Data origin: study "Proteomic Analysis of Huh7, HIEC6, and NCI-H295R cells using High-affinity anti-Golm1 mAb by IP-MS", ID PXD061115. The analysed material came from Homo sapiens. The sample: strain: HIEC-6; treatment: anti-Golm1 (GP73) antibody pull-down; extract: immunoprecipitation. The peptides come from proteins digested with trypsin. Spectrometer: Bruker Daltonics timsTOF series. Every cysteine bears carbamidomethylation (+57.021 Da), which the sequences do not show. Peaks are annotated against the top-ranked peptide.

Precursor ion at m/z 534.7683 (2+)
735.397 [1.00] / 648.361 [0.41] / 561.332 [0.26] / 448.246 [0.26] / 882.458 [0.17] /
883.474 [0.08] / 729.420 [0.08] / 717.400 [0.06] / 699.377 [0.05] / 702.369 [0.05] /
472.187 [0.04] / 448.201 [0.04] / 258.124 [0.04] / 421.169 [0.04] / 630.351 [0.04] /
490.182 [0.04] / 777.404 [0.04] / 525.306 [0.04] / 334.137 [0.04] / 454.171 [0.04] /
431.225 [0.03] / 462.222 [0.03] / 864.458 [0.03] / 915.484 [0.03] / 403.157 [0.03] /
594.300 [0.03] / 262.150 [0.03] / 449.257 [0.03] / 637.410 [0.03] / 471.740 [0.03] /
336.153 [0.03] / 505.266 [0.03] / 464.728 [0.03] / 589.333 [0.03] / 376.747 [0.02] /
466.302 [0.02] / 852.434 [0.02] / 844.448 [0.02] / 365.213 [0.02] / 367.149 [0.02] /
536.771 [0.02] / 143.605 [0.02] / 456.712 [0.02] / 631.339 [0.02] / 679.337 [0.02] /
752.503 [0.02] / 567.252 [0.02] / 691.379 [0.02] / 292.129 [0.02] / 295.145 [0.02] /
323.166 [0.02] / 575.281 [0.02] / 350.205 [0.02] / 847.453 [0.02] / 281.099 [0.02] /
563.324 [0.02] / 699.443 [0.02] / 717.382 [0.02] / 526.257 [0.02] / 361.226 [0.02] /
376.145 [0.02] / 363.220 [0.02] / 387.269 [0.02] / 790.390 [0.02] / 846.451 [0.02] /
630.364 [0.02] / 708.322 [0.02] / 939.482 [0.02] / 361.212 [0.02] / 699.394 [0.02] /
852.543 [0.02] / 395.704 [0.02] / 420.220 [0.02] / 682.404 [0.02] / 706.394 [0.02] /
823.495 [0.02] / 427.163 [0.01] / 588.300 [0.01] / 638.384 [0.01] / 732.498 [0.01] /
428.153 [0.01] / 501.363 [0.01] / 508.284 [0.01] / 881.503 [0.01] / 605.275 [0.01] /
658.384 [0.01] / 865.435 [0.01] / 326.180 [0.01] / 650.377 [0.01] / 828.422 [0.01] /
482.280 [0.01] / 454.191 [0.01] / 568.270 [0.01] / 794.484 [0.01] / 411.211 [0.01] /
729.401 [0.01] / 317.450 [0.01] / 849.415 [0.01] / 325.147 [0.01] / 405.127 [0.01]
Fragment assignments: y2 (262.150), y3 (361.212), y4 (448.246), y5 (561.332), y6 (648.361), y7 (735.397), y8 (882.458), y9 (939.482), b3 (334.137), b4 (421.169), b7 (708.322), y4-NH3 (431.225), y6-H2O (630.351), y6-NH3 (631.339), y7-H2O (717.382), y8-H2O (864.458), y8-NH3 (865.435), b4-H2O (403.157), b5-H2O (490.182), precursor-NH3(2+) (526.257), int(GFS) (292.129)
Plausible peptides: {"[Acetyl]-SGFSSISVSR": 0.90}
PTMs: acetylation on the N-terminus
Elemental formula: C45H73N13O17
Precursor mass error: -2.5 ppm
Explained intensity: 58%
Bonds covered: 8 of 9